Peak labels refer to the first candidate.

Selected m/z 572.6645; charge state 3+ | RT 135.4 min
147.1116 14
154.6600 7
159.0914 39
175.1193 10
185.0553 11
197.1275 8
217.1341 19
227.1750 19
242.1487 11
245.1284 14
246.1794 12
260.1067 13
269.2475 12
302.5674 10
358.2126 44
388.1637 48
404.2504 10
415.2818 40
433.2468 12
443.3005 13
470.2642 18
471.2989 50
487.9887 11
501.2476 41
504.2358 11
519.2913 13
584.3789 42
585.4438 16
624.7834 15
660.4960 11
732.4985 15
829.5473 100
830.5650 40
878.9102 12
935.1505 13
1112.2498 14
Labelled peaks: y(1) +K (147.1116), y(2) +V (246.1794), y(5) +LLI (585.4438), y(6) +F (732.4985), y(7) +P (829.5473), y(7)^2 (415.2818), b(2) +MQ (260.1067), b(3) +Q (388.1637), b(4) +I (501.2476), internal-PFL (358.2126), internal-PFLL (471.2989), internal-PFLLI (584.3789)
Match: MQQILDSAPFLLIVK - 99%
Theoretical neutral mass: 1714.9692 Da; Backbone bonds with an ion: 8 of 14; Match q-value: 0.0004; Protein's organism: Bdellovibrio bacteriovorus; Order not fixed by the main ion series: M1-Q2, L5-A8

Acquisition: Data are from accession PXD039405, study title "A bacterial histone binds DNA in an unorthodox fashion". Sample conditions: organism: Bdellovibrio bacteriovorus; material: cells; extract: whole cell extract; method: Q Exactive, HCD, 120 min gradient. Proteins were cut into peptides with trypsin. The technique used to fragment the peptides was HCD.